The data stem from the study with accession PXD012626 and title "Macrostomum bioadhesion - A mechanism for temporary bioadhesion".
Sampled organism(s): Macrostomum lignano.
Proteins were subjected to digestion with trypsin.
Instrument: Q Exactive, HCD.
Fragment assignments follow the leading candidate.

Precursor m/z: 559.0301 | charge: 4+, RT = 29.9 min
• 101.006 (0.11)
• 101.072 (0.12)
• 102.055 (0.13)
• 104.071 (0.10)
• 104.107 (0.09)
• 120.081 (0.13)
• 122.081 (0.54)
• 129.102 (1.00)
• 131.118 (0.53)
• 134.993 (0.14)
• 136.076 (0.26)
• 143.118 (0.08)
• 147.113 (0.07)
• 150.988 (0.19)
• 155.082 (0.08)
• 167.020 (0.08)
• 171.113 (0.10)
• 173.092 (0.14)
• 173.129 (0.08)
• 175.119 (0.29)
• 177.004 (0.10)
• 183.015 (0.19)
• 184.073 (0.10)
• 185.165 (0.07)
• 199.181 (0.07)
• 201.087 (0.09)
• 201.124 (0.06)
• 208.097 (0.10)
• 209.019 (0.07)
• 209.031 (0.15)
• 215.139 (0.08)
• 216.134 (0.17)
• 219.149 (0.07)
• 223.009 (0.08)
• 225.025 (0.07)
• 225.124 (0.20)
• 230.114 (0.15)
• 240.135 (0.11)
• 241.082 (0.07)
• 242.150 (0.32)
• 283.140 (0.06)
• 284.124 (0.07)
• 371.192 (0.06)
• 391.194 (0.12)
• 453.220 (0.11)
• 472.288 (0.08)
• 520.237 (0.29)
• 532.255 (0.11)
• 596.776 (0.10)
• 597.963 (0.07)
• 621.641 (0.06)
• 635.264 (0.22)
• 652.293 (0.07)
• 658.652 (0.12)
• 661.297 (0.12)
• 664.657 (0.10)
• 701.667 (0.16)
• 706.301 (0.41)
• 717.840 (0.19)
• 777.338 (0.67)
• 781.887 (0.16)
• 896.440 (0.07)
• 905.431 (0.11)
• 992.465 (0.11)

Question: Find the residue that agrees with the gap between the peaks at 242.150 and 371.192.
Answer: Observed difference: 129.042. Matching residue: glutamate (E). Residue mass: 129.043.

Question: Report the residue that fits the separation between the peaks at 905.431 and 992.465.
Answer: Gap: 87.034 | Match: serine (S) | Residue mass: 87.032

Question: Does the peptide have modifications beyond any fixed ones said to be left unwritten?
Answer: Negative.

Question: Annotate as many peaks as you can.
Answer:
- imm. Q, 101.072
- imm. E, 102.055
- y1, 175.119
- b2-NH3, 225.124
- b2, 242.150
- b3, 371.192
- y3, 391.194
- y8²⁺, 453.220
- y4, 520.237
- y10²⁺, 532.255
- y11²⁺, 596.776
- y16³⁺, 597.963
- y17³⁺, 621.641
- y5, 635.264
- y12-H2O²⁺, 652.293
- y12²⁺, 661.297
- y18³⁺, 664.657
- y6, 706.301
- y13²⁺, 717.840
- y7, 777.338
- y14²⁺, 781.887
- y16²⁺, 896.440
- y8, 905.431
- y9, 992.465

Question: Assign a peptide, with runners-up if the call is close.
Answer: LQEATQKLEEASKAADESER
Match probability: 99%

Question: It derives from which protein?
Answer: Tropomyosin (A0A1I8HY95), residues 106 to 125 (not unique: other genes encoding it, 3).

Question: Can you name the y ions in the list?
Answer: y1, y3, y4, y5, y6, y7, y8, y9, y10, y11, y12, y13, y14, y16, y17 and y18.

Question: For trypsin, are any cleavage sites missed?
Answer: 2 missed: after K7 and K13.